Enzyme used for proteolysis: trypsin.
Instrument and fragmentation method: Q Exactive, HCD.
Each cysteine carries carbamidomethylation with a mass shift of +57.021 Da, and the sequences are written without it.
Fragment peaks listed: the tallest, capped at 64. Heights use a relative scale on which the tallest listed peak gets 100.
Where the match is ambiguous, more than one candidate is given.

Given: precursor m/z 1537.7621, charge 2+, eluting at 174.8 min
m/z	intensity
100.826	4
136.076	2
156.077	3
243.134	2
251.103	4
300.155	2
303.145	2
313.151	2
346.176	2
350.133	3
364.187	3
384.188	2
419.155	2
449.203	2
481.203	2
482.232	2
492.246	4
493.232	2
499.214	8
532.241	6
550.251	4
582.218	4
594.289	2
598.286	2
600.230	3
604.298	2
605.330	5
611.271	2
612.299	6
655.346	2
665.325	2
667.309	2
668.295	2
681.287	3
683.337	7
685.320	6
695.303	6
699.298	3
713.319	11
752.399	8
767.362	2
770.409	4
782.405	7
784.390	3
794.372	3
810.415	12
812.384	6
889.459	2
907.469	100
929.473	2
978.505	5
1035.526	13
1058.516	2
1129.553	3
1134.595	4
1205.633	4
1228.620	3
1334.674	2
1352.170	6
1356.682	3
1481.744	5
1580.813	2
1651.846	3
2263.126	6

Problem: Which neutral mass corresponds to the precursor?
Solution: 3073.510 Da, which is the difference m/z − 1.00728 multiplied by 2.

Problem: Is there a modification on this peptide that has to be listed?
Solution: Negative.

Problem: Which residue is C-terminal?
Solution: H = histidine.

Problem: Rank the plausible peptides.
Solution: SYIEGYVPSQADIAVFEAVGAPPPAELFH (99%)

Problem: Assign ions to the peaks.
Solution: imm. Y at 136.08, y(1) at 156.08, IE internal at 243.13, b(2) at 251.10, IEG internal at 300.16, y(2) at 303.15, PSQ internal at 313.15, b(3)-H2O at 346.18, EGY internal at 350.13, b(3) at 364.19, PSQA internal at 384.19, EGYV internal at 449.20, PPPAE internal at 492.25, b(4) at 493.23, PSQAD internal at 499.21, b(5)-H2O at 532.24, b(5) at 550.25, PPPAEL internal at 605.33, PSQADI internal at 612.30, PPAELF internal at 655.35, a(6) at 685.32, b(6)-H2O at 695.30, b(6) at 713.32, a(7) at 784.39, b(7)-H2O at 794.37, y(7) at 810.42, b(7) at 812.38, y(8)-H2O at 889.46, y(8) at 907.47, y(9) at 978.51, y(10) at 1035.53, y(11) at 1134.60, y(12) at 1205.63, y(13) at 1334.67, y(14) at 1481.74, y(15) at 1580.81, y(16) at 1651.85, y(22) at 2263.13

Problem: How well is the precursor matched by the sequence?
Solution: Theoretical m/z 1537.7609; mass error +0.8 ppm.

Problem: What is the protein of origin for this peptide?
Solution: Elongation factor 1-beta (EEF1B2, A0A8V0ZZR6, Gallus gallus), residues 23 to 51; the same sequence is also encoded elsewhere (other genes: 1).

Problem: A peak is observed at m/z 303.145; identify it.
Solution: Peak m/z 303.145 -> y(2): the last 2 residues (FH), charge 1+.